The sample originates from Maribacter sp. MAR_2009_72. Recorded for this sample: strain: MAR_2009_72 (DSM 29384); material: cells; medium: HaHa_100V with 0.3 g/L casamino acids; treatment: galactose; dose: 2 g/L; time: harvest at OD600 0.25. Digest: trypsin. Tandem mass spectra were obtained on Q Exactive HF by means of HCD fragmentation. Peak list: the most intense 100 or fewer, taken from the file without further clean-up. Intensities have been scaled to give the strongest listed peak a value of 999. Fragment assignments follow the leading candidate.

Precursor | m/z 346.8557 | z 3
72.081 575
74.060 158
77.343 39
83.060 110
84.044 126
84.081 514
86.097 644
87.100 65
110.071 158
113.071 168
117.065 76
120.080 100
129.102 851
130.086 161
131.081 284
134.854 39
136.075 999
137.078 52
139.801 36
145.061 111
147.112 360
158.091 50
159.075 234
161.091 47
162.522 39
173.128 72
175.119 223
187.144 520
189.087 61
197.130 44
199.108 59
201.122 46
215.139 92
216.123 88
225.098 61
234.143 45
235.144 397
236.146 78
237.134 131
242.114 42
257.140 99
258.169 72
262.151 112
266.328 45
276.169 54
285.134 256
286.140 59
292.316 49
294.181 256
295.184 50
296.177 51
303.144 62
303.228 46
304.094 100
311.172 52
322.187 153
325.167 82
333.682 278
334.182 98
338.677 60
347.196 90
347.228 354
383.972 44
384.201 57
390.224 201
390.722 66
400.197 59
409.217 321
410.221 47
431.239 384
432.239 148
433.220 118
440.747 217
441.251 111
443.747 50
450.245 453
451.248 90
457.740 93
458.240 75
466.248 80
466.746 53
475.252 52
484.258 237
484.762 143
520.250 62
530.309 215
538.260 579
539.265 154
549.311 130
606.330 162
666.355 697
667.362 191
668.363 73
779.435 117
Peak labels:
y1 +R: 175.119
y2 +S: 262.151
y3 +F: 409.217
y4 +E: 538.260
y5 +K: 666.355
y5^2: 333.682
y6 +I: 779.435
y6^2: 390.224
y7^2 +T: 440.747
y8^2 +S: 484.258
b2 +AS: 159.075
y1-NH3: 158.091
y4-H2O: 520.250
y5-NH3^2: 325.167
y8-H2O^2: 475.252
b3-H2O: 242.114
a2: 131.081
imm(T): 74.060
imm(E-H2O): 84.044
imm(K-NH3): 84.081
imm(L/I): 86.097
imm(F): 120.080
imm(L/I)+i: 87.100
y5^2+i: 334.182
y6^2+i: 390.722
y3+i: 410.221
y7^2+i: 441.251
y8^2+i: 484.762
y4+i: 539.265
y5+i: 667.362
y5+2i: 668.363
Ranking:
#1 ASTIKEFSR, 90%
Chemical formula: C45H75N13O15
Theoretical neutral mass: 1037.5506 Da
Error: -5.1 ppm
Matched intensity: 39%
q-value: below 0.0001
Measured neutral mass: 1037.545 Da
Stretches of unproven order: none